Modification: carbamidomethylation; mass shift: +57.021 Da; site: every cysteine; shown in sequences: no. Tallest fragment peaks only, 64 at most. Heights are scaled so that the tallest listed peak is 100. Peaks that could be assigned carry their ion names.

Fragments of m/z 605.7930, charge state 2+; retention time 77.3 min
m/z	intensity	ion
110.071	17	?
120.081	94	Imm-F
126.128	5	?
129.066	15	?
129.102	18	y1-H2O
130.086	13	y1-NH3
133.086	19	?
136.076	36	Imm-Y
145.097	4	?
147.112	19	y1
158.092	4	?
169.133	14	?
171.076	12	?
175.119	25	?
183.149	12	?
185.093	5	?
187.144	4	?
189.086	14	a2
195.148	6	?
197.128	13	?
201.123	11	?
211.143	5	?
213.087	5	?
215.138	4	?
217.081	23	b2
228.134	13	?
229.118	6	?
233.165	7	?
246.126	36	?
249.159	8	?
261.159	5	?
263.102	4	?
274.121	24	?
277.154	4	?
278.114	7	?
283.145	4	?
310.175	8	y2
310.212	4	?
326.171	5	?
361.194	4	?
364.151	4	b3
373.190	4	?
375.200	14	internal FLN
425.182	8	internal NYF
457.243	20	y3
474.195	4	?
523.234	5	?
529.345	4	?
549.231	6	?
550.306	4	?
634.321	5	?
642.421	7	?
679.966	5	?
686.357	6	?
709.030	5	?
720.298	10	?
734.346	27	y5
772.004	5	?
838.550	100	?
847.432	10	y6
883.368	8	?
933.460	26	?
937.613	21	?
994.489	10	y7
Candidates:
1. TDFLNYFYK, probability 99%
Modified residues: none
Formula: C60H79N11O16
Theoretical neutral mass: 1209.5706 Da
Share of listed intensity explained: 37%
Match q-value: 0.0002
Observed mass: 1209.571 Da
Residues whose order the peaks leave open: T1-D2, N5-Y6

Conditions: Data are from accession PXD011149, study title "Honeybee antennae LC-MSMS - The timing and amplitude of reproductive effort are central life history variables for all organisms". Sample organism: Apis mellifera. The digest was prepared with trypsin. Acquired on Q Exactive.